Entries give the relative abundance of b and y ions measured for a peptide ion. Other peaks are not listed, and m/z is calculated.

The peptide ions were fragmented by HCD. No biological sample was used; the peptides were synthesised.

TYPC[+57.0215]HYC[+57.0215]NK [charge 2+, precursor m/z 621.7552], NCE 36
147.113 26% "y1"
261.156 23% "y2"
265.118 26% "b2"
421.186 57% "y3"
441.173 24% "y6²⁺"
489.700 59% "y7²⁺"
584.250 76% "y4"
721.309 96% "y5"
881.339 80% "y6"
978.392 100% "y7"

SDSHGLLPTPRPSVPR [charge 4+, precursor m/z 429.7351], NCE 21
136.589 1% "y2²⁺"
175.119 1% "y1"
203.066 2% "b2"
242.593 1% "b5²⁺"
270.164 1% "y7³⁺"
272.172 1% "y2"
278.166 1% "y5²⁺"
299.135 2% "b6²⁺"
336.198 30% "y9³⁺"
355.677 6% "b7²⁺"
371.240 1% "y3"
373.893 1% "y10³⁺"
404.203 2% "b8²⁺"
404.743 19% "y7²⁺"
427.157 1% "b4"
454.727 1% "b9²⁺"
455.267 7% "y8²⁺"
476.281 1% "y13³⁺"
484.179 2% "b5"
503.793 100% "y9²⁺"
505.291 9% "y14³⁺"
543.634 5% "y15³⁺"
555.325 1% "y5"
560.335 2% "y10²⁺"
597.263 19% "b6"
616.877 1% "y11²⁺"
645.388 1% "y12²⁺"
673.347 1% "b13²⁺"
710.347 9% "b7"

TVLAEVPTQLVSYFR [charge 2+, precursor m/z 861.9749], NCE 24
175.119 11% "y1"
201.123 12% "b2"
314.207 13% "b3"
385.245 12% "b4"
514.287 17% "b5"
572.283 8% "y4"
613.356 20% "b6"
1013.541 10% "y8"
1110.594 100% "y9"
1209.663 16% "y10"
1338.705 13% "y11"
1409.742 14% "y12"

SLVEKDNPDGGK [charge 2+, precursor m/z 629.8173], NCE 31
147.113 31% "y1"
201.123 100% "b2"
204.134 14% "y2"
261.156 44% "y3"
300.192 22% "b3"
473.235 44% "y5"
480.225 18% "y9²⁺"
529.759 88% "y10²⁺"
587.278 32% "y6"
702.305 39% "y7"
830.400 42% "y8"
959.443 81% "y9"
1058.511 42% "y10"

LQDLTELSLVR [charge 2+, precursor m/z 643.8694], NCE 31
175.119 7% "y1"
242.150 29% "b2"
274.187 3% "y2"
357.177 31% "b3"
387.271 3% "y3"
409.243 1% "y7²⁺"
470.261 2% "b4"
474.303 13% "y4"
571.309 1% "b5"
587.388 16% "y5"
700.351 1% "b6"
716.430 21% "y6"
817.478 48% "y7"
930.562 24% "y8"
1045.589 100% "y9"
1173.647 4% "y10"

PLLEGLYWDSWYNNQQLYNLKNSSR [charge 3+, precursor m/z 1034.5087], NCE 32
175.119 36% "y1"
211.144 39% "b2"
262.151 18% "y2"
324.228 19% "b3"
349.183 41% "y3"
409.728 6% "y7²⁺"
453.271 11% "b4"
463.226 100% "y4"
491.259 9% "y8²⁺"
510.292 34% "b5"
591.321 71% "y5"
704.405 37% "y6"
786.440 7% "b7"
789.903 11% "y13²⁺"
818.448 63% "y7"
871.434 10% "y14²⁺"
964.474 14% "y15²⁺"
981.511 81% "y8"
1065.504 33% "y17²⁺"
1094.595 55% "y9"
1222.654 41% "y10"
1296.617 40% "y20²⁺"
1350.712 23% "y11"
1464.755 19% "y12"
1578.798 22% "y13"

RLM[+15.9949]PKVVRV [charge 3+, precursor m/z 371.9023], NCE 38
118.086 35% "y1"
209.118 11% "b3²⁺"
270.192 54% "b2"
274.187 39% "y2"
371.226 13% "b6²⁺"
373.256 100% "y3"
417.228 28% "b3"
472.324 73% "y4"
600.419 23% "y5"

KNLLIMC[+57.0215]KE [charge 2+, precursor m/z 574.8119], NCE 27
148.060 39% "y1"
243.145 17% "b2"
276.155 52% "y2"
356.229 32% "b3"
357.223 4% "b6²⁺"
436.186 60% "y3"
469.313 41% "b4"
501.285 11% "b8²⁺"
567.227 100% "y4"
582.397 78% "b5"
680.311 74% "y5"
713.438 34% "b6"
793.395 51% "y6"
873.469 45% "b7"
906.479 44% "y7"
1001.563 14% "b8"
1020.522 70% "y8"

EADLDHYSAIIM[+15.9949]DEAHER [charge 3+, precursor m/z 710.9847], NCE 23
175.119 21% "y1"
201.087 10% "b2"
256.632 7% "y4²⁺"
304.162 21% "y2"
316.114 21% "b3"
321.154 9% "y5²⁺"
378.667 10% "y6²⁺"
441.220 22% "y3"
452.185 63% "y7²⁺"
501.712 6% "b9²⁺"
508.727 84% "y8²⁺"
512.258 41% "y4"
558.254 26% "b10²⁺"
565.269 10% "y9²⁺"
600.788 6% "y10²⁺"
614.796 21% "b11²⁺"
641.300 35% "y5"
644.304 47% "y11²⁺"
725.835 12% "y12²⁺"
756.327 76% "y6"
794.365 44% "y13²⁺"
851.878 70% "y14²⁺"
903.362 100% "y7"
908.420 26% "y15²⁺"
914.396 19% "b16²⁺"
965.934 45% "y16²⁺"
978.918 13% "b17²⁺"
1002.416 59% "b9"
1016.447 42% "y8"
1115.500 80% "b10"
1228.584 21% "b11"

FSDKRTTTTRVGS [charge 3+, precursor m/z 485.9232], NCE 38
106.050 2% "y1"
163.071 2% "y2"
235.108 3% "b2"
260.148 1% "y5²⁺"
262.140 1% "y3"
317.669 1% "b5²⁺"
350.135 1% "b3"
418.241 1% "y4"
489.770 5% "y9²⁺"
519.289 4% "y5"
553.817 100% "y10²⁺"
597.815 1% "b10²⁺"
611.331 30% "y11²⁺"
620.336 5% "y6"
634.331 1% "b5"
647.349 1% "b11²⁺"
654.847 62% "y12²⁺"
721.384 3% "y7"
822.432 5% "y8"

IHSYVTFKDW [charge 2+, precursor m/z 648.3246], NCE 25
205.097 6% "y1"
251.150 100% "b2"
320.124 20% "y2"
338.182 17% "b3"
448.219 19% "y3"
501.246 6% "b4"
546.280 29% "b9²⁺"
591.783 56% "y9²⁺"
595.287 11% "y4"
600.314 10% "b5"
696.335 18% "y5"
701.362 7% "b6"
795.404 10% "y6"
848.430 12% "b7"
958.467 15% "y7"
976.525 6% "b8"
1045.499 69% "y8"
1091.552 4% "b9"